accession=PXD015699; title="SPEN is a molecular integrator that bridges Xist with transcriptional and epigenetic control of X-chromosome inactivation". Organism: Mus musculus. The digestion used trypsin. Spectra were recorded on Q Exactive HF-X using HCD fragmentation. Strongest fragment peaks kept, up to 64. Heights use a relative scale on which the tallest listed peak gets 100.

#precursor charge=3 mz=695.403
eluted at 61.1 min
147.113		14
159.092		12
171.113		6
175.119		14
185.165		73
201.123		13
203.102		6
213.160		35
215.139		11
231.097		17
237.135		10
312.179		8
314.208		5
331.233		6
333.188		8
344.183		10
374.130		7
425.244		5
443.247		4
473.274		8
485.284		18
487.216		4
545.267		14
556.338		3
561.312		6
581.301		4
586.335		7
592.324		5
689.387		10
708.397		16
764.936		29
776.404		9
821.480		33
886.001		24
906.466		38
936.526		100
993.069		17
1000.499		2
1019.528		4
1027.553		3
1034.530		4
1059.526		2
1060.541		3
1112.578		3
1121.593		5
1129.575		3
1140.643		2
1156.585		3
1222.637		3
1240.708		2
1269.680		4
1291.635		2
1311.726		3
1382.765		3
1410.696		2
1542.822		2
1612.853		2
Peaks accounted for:
| m/z | ion |
|---|---|
| 147.113 | y1 +K |
| 331.233 | y3 +AI |
| 708.397 | y12++ |
| 764.936 | y13++ +L |
| 821.480 | y14++ +L |
| 886.001 | y15++ +E |
| 936.526 | y16++ +T |
| 993.069 | y17++ +L |
| 213.160 | b2 +VL |
| 314.208 | b3 +T |
| 443.247 | b4 +E |
| 556.338 | b5 +L |
| 425.244 | b4-H2O |
| 185.165 | a2 |
| 203.102 | internal TE-CO |
| 215.139 | internal LT |
| 231.097 | internal TE |
| 344.183 | internal LTE |
First choice: VLTELLEQERLKATEAIK
Certainty: 90%
Modifications: none | Formula: C92H162N24O30 | Theoretical neutral mass: 2083.1889 Da | Backbone bonds with an ion: 8 of 17 | Observed mass: 2083.187 Da